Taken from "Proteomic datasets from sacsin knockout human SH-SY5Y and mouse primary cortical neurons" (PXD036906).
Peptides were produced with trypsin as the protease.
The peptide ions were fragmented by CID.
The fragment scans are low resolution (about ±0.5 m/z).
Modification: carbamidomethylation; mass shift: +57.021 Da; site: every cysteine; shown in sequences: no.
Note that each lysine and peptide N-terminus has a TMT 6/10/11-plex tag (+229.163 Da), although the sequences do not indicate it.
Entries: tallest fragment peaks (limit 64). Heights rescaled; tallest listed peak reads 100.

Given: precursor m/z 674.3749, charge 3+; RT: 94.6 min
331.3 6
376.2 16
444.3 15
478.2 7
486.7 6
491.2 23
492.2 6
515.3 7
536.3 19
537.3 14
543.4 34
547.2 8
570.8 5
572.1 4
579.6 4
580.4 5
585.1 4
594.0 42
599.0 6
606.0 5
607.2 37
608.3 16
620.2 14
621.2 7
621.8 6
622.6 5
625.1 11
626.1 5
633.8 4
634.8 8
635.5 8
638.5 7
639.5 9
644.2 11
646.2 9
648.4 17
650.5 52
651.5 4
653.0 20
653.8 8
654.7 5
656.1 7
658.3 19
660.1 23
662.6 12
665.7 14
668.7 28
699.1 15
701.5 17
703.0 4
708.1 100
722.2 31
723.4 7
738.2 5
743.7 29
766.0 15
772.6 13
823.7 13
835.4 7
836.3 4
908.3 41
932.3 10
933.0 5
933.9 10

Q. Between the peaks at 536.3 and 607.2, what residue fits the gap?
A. Difference 70.9, in line with alanine (A) (residue mass 71.0).

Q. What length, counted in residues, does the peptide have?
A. 14 amino acid residues.

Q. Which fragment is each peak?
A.
376.2,y1 +K
536.3,y2 +C
607.2,y3 +A
722.2,y4 +D
835.4,y5 +L
486.7,b7^2
594.0,b9^2 +TL
650.5,b10^2 +L
708.1,b11^2 +D
743.7,b12^2 +A
823.7,b13^2 +C
608.3,y3+i
723.4,y4+i
836.3,y5+i

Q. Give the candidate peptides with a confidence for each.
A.
1. GDRETLATLLDACK (very strong, 99%)

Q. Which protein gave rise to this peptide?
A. Ankyrin repeat domain 34A (Ankrd34a, B2RW11), residues 122 to 135.

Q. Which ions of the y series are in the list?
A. y1, y2, y3, y4 and y5.

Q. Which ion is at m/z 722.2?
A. The signal at m/z 722.2 corresponds to y4, namely the last 4 residues (DACK), charge 1+.